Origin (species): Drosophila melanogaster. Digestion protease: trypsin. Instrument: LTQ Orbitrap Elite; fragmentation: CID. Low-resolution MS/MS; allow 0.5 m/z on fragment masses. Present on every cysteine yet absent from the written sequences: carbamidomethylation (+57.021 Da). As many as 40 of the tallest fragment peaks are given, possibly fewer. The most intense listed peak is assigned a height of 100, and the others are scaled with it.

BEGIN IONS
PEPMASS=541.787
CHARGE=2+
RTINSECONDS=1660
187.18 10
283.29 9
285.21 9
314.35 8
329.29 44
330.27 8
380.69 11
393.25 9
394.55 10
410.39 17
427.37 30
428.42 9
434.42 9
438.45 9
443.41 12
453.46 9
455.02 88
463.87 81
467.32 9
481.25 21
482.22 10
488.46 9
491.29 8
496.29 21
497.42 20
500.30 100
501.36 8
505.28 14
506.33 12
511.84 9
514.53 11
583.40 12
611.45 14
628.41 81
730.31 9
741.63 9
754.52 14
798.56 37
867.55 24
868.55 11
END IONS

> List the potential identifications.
{"GVQGLQGNPGR": "near certain, 99%"}

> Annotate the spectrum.
500.30 [y_5]; 628.41 [y_6]; 463.87 [y_9++]; 329.29 [y_3]; 798.56 [y_8]; 427.37 [a_5]; 754.52 [b_8]; 443.41 [y_4]; 583.40 [b_6]; 741.63 [y_7]; 285.21 [b_3]; 501.36 [y_5 isotope]; 314.35 [a_4]